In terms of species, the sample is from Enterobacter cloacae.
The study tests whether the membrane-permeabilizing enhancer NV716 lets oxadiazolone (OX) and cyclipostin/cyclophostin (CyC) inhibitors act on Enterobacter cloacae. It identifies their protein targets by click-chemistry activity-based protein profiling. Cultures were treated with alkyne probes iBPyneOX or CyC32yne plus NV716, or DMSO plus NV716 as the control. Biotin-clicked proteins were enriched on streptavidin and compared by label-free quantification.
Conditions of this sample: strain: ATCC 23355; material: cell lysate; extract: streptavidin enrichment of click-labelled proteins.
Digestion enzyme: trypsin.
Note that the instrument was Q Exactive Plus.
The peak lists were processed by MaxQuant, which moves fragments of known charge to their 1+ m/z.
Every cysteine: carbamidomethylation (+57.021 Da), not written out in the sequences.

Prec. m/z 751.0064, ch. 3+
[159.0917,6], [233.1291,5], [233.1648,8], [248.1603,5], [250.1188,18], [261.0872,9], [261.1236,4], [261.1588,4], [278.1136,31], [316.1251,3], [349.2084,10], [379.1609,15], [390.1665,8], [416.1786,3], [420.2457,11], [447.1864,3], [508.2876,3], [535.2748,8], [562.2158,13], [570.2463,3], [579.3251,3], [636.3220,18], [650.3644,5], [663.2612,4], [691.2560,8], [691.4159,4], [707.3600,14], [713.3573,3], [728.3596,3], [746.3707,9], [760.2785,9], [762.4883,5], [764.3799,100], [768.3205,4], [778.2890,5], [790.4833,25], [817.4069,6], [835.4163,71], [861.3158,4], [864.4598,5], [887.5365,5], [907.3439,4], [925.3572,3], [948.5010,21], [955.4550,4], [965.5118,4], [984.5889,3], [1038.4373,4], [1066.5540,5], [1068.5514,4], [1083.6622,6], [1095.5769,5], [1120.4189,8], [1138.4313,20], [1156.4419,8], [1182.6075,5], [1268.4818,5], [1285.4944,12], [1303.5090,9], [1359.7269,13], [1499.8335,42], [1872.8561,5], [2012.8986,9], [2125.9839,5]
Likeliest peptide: NYTPYEGDESFLAGATDATTK, confident
Modifications: none | Elemental formula: C98H143N23O38 | Error: +0.4 ppm | Intensity explained: 68% | Bond coverage: 14 of 20 | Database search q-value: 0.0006 | Neutral mass: 2249.997 Da
Explained peaks:
[159.0917,6] ?, [233.1291,5] int. PY-CO, [233.1648,8] int. FL-CO, [248.1603,5] y2, [250.1188,18] a2, [261.0872,9] b2-NH3, [261.1236,4] int. PY, [261.1588,4] int. FL, [278.1136,31] b2, [316.1251,3] ?, [349.2084,10] y3, [379.1609,15] b3, [390.1665,8] int. PYE, [416.1786,3] ?, [420.2457,11] y4, [447.1864,3] int. PYEG, [508.2876,3] ?, [535.2748,8] y5, [562.2158,13] int. PYEGD, [570.2463,3] ?, [579.3251,3] ?, [636.3220,18] y6, [650.3644,5] ?, [663.2612,4] ?, [691.2560,8] int. PYEGDE, [691.4159,4] ?, [707.3600,14] y7, [713.3573,3] ?, [728.3596,3] ?, [746.3707,9] y8-H2O, [760.2785,9] ?, [762.4883,5] ?, [764.3799,100] y8, [768.3205,4] b6, [778.2890,5] ?, [790.4833,25] ?, [817.4069,6] y9-H2O, [835.4163,71] y9, [861.3158,4] ?, [864.4598,5] ?, [887.5365,5] ?, [907.3439,4] ?, [925.3572,3] ?, [948.5010,21] y10, [955.4550,4] ?, [965.5118,4] ?, [984.5889,3] ?, [1038.4373,4] ?, [1066.5540,5] ?, [1068.5514,4] ?, [1083.6622,6] ?, [1095.5769,5] y11, [1120.4189,8] ?, [1138.4313,20] b10-H2O, [1156.4419,8] b10, [1182.6075,5] y12, [1268.4818,5] ?, [1285.4944,12] b11-H2O, [1303.5090,9] b11, [1359.7269,13] ?, [1499.8335,42] ?, [1872.8561,5] y18, [2012.8986,9] ?, [2125.9839,5] ?